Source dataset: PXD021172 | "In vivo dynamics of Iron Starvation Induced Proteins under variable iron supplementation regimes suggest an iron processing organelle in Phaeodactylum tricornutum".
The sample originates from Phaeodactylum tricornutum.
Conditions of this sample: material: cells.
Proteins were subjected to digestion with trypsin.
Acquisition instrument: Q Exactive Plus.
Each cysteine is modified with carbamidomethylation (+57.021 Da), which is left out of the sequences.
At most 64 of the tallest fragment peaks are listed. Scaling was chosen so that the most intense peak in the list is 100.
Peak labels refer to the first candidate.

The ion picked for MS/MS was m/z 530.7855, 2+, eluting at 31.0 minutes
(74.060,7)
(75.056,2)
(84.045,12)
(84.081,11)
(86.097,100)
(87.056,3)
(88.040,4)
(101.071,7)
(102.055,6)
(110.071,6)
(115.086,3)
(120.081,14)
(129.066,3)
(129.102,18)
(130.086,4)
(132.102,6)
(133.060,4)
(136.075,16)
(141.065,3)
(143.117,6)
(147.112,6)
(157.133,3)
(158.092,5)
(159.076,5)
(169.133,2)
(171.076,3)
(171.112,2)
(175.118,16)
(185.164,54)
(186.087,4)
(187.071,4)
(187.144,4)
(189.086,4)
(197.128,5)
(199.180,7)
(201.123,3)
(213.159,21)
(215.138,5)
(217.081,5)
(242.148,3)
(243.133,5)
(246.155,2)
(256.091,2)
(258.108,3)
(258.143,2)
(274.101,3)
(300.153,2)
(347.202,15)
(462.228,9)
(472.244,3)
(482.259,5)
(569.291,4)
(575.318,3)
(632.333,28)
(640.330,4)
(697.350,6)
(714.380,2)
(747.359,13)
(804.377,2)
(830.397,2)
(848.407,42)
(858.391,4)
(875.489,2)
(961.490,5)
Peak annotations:
175.118  y1 +R
246.155  y2 +A
347.202  y3 +T
462.228  y4 +D
575.318  y5 +L
632.333  y6 +G
747.359  y7 +D
848.407  y8 +T
961.490  y9 +L
213.159  b2 +VL
158.092  y1-NH3
830.397  y8-H2O
472.244  y9-H2O++
185.164  a2
143.117  internal GL-CO
171.112  internal GL
187.144  internal LT-CO
189.086  internal TD-CO
197.128  internal LT-H2O
215.138  internal LT
217.081  internal TD
256.091  internal TDG-H2O
274.101  internal TDG
74.060  immonium T
86.097  immonium L/I
88.040  immonium D
Assignment: VLTDGLDTAR (0.99)
Molecular formula: C44H77N13O17
Monoisotopic mass: 1059.5560 Da
Mass error: +0.4 ppm
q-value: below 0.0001
Protein match: T-complex protein 1 subunit zeta (PTTT1_LOCUS22562, A0A8J9X6M7)
Position in protein: 121-130
Precursor neutral mass: 1059.556 Da